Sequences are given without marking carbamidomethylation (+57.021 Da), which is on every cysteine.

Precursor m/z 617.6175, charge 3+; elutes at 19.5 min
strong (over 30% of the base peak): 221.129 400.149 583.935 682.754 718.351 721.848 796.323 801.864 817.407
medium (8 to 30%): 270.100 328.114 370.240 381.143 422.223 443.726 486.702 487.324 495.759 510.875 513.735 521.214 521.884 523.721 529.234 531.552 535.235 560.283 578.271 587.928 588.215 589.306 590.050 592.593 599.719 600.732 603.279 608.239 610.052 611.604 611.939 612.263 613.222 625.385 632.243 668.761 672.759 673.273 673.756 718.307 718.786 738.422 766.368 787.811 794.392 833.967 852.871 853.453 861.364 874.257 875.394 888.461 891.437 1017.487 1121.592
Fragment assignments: 221.129 a2, 487.324 y4, 495.759 y8++, 560.283 y9++, 583.935 y13+++, 611.604 prec-H2O+++, 611.939 prec-NH3+++, 673.756 b10-H2O++, 682.754 b10++, 721.848 y11++, 738.422 y6, 787.811 b12-NH3++, 796.323 b12++, 801.864 y12++, 852.871 b13++, 853.453 y7, 875.394 y13++
Plausible peptides: {"TFCHWEHDNHVQLK": "99%"}
PTMs: only the fixed ones; Chemical formula: C82H115N25O23S; Calculated mass: 1849.8318 Da; Precursor error: -0.6 ppm; Bonds covered: 10 of 13; Protein match: Neuropilin-1 (NRP1, O14786); Position in protein: 659-672; Taxon: Homo sapiens

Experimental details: The analysed material came from Homo sapiens. Protease: trypsin. The mass spectrometer was autoflex.